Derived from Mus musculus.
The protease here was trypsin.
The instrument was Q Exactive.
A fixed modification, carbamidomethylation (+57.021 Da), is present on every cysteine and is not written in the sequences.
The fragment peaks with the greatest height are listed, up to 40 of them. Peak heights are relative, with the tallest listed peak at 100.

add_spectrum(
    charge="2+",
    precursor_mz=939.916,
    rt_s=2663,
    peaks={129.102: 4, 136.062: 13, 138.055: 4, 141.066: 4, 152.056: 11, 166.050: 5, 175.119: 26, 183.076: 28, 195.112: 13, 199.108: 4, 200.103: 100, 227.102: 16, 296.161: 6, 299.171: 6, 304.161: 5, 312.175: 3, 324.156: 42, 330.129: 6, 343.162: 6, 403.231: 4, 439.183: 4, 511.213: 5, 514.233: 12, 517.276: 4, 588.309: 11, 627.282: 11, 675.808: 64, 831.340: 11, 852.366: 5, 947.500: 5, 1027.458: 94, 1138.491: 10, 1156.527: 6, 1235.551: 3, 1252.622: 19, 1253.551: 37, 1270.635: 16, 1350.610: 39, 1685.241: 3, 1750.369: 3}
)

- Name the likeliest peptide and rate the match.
  AQVDDPPEPVY[+79.9663]ANVER [secure, 99%]

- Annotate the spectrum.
  175.119 y1
304.161 y2
403.231 y3
517.276 y4
588.309 y5
831.340 y6
1027.458 y8
514.233 y8++
1253.551 y10
627.282 y10++
1350.610 y11
675.808 y11++
200.103 b2
299.171 b3
852.366 b8
1138.491 y9-H2O
1235.551 y10-H2O
183.076 b2-NH3
511.213 b5-H2O
195.112 internal PP
199.108 internal PE-CO
227.102 internal PE
324.156 internal PPE
330.129 internal VDD
343.162 internal QVD
439.183 internal DPPE

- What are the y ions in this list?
  y1, y2, y3, y4, y5, y6, y8, y10 and y11.

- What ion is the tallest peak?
  Identity of m/z 200.103: b2 - the first 2 residues (AQ), charge 1+.

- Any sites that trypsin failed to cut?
  No site was missed.